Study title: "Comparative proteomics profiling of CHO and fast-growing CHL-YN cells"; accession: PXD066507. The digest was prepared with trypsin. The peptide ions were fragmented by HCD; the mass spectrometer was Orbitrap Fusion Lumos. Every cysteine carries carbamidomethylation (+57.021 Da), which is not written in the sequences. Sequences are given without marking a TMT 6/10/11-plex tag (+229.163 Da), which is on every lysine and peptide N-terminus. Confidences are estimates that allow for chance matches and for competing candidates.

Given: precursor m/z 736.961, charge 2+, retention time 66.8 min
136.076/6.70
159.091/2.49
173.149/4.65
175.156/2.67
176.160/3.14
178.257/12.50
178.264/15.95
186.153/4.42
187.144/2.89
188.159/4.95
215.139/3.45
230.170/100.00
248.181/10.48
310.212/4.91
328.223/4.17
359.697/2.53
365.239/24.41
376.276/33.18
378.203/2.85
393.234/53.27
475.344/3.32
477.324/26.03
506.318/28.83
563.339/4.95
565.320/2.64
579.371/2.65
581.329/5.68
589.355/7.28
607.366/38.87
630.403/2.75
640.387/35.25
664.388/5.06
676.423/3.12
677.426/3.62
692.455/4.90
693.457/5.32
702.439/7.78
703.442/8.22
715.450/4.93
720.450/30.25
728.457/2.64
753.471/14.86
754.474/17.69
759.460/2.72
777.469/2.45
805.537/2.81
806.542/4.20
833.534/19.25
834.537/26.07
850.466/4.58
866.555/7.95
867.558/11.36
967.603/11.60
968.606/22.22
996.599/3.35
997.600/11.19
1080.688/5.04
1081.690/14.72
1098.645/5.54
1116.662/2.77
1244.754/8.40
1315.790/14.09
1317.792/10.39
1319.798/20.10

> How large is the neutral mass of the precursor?
Neutral mass: 1471.907 Da; formula: (m/z − 1.00728) × 2.

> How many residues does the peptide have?
Residue count: 8.

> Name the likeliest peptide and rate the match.
YITLIYTK (99%)

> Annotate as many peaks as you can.
intact tag 230.170, b1 393.234, b3 607.366, y3 640.387, y1 376.276, b4 720.450, b2 506.318, y2 477.324, a1 365.239, a6 968.606, b5 833.534, y4 753.471, y6 967.603, y5 866.555, b4-H2O 702.439, b3-H2O 589.355, immonium Y 136.076, y7 1080.688, internal ITL-H2O 310.212, a4 692.455, internal ITL 328.223, internal IT 215.139, b6 996.599, internal IT-CO 187.144, internal IYT 378.203, a5 805.537, a3 579.371

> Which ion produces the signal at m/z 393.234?
At m/z 393.234: b1, corresponding to the first residue (Y), charge 1+.